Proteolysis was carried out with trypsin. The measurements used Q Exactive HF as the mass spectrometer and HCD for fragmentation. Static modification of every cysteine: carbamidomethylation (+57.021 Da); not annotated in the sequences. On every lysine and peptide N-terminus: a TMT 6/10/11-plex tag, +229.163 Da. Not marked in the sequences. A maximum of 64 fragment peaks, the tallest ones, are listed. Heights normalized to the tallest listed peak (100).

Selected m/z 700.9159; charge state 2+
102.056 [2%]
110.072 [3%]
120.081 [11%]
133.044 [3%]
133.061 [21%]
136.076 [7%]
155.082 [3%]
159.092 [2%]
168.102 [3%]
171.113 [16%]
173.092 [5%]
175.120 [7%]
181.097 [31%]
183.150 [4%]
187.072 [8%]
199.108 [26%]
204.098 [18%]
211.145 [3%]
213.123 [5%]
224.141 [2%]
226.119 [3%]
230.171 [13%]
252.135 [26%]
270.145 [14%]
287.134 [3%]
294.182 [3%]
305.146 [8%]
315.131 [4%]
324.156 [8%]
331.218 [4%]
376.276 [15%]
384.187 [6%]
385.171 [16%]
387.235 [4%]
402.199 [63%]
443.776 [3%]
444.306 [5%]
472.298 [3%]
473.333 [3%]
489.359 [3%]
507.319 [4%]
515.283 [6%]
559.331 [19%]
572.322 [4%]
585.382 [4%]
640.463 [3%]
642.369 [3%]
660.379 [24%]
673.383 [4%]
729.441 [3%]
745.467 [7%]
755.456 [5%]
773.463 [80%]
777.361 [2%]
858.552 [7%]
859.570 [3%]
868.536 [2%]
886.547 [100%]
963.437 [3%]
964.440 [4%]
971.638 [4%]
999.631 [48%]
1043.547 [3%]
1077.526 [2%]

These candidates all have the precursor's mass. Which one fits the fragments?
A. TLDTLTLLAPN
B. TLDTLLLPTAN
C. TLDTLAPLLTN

The answer is B. Tally of matched b and y ions: 6 for A, 12 for B and 6 for C.

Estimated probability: 99%
What each peak is:
| m/z | ion |
|---|---|
| 133.061 | y1 |
| 155.082 | int. TA-H2O |
| 171.113 | int. PT-CO |
| 173.092 | int. TA |
| 181.097 | int. PT-H2O |
| 183.150 | int. LP-CO |
| 187.072 | y2-NH3 |
| 199.108 | int. PT |
| 204.098 | y2 |
| 211.145 | int. LP |
| 230.171 | intact tag |
| 252.135 | int. PTA-H2O |
| 270.145 | int. PTA |
| 287.134 | y3-H2O |
| 305.146 | y3 |
| 331.218 | b1 |
| 384.187 | y4-H2O |
| 385.171 | y4-NH3 |
| 402.199 | y4 |
| 444.306 | b2 |
| 515.283 | y5 |
| 559.331 | b3 |
| 642.369 | b4-H2O |
| 660.379 | b4 |
| 745.467 | a5 |
| 755.456 | b5-H2O |
| 773.463 | b5 |
| 858.552 | a6 |
| 868.536 | b6-H2O |
| 886.547 | b6 |
| 971.638 | a7 |
| 999.631 | b7 |